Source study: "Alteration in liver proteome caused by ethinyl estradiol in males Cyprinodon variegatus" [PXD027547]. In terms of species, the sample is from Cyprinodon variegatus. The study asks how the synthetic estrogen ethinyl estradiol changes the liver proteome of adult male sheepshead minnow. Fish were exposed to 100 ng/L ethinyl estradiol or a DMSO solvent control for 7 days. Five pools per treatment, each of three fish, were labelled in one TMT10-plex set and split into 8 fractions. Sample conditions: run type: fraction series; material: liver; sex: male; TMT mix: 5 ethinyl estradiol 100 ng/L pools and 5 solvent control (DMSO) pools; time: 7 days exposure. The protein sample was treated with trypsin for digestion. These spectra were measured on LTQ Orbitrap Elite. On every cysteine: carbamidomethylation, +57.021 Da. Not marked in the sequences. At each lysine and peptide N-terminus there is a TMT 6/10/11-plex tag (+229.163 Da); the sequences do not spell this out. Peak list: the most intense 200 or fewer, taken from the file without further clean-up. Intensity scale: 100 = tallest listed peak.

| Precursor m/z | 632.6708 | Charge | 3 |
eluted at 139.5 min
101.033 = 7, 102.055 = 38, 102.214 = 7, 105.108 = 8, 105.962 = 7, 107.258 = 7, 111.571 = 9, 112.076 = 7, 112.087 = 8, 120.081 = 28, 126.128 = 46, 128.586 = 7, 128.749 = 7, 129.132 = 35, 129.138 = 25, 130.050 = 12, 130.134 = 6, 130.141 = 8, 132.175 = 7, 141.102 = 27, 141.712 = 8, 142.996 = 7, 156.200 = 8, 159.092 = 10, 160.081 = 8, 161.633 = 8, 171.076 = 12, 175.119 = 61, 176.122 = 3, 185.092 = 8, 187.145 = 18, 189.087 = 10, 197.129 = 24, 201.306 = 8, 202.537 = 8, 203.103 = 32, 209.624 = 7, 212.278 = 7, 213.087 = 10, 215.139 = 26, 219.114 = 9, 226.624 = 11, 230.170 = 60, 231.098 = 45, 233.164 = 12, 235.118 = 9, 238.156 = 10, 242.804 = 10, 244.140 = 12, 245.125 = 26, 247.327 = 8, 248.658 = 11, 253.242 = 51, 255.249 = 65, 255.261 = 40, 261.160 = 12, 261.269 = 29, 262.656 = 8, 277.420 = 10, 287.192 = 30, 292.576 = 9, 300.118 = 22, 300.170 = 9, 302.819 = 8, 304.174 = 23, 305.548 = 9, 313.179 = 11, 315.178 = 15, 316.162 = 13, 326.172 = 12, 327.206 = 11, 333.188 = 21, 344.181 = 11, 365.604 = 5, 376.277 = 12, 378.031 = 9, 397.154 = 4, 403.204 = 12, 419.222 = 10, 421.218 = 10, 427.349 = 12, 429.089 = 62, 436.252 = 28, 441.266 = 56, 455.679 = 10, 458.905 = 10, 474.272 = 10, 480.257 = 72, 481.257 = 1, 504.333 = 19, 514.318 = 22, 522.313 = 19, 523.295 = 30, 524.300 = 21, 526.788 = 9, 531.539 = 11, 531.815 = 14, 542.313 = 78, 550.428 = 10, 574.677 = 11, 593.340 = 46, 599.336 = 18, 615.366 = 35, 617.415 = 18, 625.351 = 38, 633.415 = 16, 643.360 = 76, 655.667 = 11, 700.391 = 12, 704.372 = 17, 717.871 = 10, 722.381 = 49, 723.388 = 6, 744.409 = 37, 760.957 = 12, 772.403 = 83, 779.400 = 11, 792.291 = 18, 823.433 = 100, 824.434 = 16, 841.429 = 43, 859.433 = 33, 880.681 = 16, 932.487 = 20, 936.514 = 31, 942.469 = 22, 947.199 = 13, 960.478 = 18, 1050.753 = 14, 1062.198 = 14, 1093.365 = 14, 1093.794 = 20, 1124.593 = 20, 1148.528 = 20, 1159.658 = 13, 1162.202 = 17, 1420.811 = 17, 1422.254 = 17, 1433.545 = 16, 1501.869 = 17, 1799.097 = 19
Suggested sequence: GPGTTESTLTEIFASR - 0.99
Modified residues: only the fixed ones
Calculated mass: 1894.9839 Da
Mass error: +3.5 ppm
Share of listed intensity explained: 56%
Backbone bonds with an ion: 13 of 15
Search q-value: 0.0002
From protein: Annexin (A0A3Q2CUX3)
Precursor neutral mass: 1894.991 Da
Order not shown by the fragments: P2-G3, A14-S15
Assignments:
  175.119 y1
  333.188 y3
  480.257 y4
  593.340 y5
  722.381 y6
  823.433 y7
  936.514 y8
  1124.593 y10
  287.192 b1
  441.266 b3
  542.313 b4
  643.360 b5
  772.403 b6
  859.433 b7
  960.478 b8
  244.140 y2-H2O
  245.125 y2-NH3
  315.178 y3-H2O
  316.162 y3-NH3
  704.372 y6-H2O
  625.351 b5-H2O
  841.429 b7-H2O
  942.469 b8-H2O
  514.318 a4
  615.366 a5
  744.409 a6
  932.487 a8
  171.076 int ST-H2O
  185.092 int TT-H2O
  187.145 int TL-CO
  189.087 int ST
  197.129 int TL-H2O
  203.103 int TT
  213.087 int TE-H2O
  215.139 int TL
  219.114 int FA
  231.098 int TE
  233.164 int IF-CO
  261.160 int IF
  326.172 int LTE-H2O
  344.181 int LTE
  102.055 Imm-E
  112.087 Imm-R-NH3
  120.081 Imm-F
  230.170 intact tag
  126.128 tag reporter
  129.132 tag reporter
  129.138 tag reporter
  130.134 tag reporter
  130.141 tag reporter
  176.122 y1 isotope
  481.257 y4 isotope
  723.388 y6 isotope
  824.434 y7 isotope